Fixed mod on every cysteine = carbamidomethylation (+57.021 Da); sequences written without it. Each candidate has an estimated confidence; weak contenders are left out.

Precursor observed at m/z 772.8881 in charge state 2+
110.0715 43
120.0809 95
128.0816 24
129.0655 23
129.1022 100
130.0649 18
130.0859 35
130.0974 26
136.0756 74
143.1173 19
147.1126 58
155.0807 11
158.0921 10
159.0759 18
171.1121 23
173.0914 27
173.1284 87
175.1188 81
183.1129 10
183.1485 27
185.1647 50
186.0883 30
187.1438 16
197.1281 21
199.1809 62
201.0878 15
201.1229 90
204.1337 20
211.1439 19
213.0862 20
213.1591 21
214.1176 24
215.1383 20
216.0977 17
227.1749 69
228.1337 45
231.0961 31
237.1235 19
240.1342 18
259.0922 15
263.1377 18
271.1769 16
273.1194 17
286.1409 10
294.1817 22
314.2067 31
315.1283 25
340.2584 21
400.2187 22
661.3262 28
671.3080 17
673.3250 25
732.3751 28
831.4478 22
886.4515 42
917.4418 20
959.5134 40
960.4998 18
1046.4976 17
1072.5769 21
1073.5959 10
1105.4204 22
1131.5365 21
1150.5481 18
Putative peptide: SANAELGAVWSVGQR
Chance of being right: 90%
Alternative assignments: none
Modified residues: none
Calculated monoisotopic mass: 1543.7743 Da
Precursor mass error: -8.2 ppm
Explained intensity: 12%
Bonds covered: 7 of 14
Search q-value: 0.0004
Protein match: COP9 signalosome complex subunit 8 (COPS8, A0A674GLB8)
Organism: Taeniopygia guttata
Order not fixed by the main ion series: S1-A2, A4-E5, G7-A8, W10-Q14
Ions assigned: y1-NH3 at 158.0921, b2 at 159.0759, y1 at 175.1188, b3 at 273.1194, y6 at 732.3751, y7 at 831.4478, y9 at 959.5134, y10 at 1072.5769

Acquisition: The biological source of the sample is Taeniopygia guttata. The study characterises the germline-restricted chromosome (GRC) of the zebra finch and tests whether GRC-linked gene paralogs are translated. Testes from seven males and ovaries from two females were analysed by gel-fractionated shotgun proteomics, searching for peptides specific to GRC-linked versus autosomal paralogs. Sample conditions: run type: fraction series; extract: RIPA buffer protein extract, SDS-PAGE in-gel tryptic digest. The digest was prepared with trypsin. Fragmentation by HCD; spectra measured on Q Exactive.